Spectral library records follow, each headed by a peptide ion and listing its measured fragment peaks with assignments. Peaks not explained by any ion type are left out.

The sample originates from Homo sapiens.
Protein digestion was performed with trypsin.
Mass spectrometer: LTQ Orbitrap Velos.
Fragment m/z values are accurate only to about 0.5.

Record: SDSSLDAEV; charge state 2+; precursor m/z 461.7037
247.2	3	y2
290.2	10	b3
318.1	20	y3
415.2	7	y4-H2O
433.1	63	y4
452.6	100	prec-H2O²⁺
472.1	7	b5-H2O
490.2	23	b5
546.3	10	y5
605.2	56	b6
633.4	7	y6
676.2	32	b7
787.3	16	b8-H2O
805.2	54	b8
Posterior probability: 0.98

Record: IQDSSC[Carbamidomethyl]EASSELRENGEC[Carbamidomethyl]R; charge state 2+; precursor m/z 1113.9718
704.2	5	y12²⁺
891.3	2	b8
892.4	3	y15²⁺
927.2	33	y16-H2O²⁺
936.1	100	y16²⁺
993.6	8	y17²⁺
1033.4	5	y8
1034.5	2	y8 13C
1592.6	4	b14
1875.8	7	b17-NH3
1892.8	6	b17
1893.8	2	b17 13C
Posterior probability: 0.99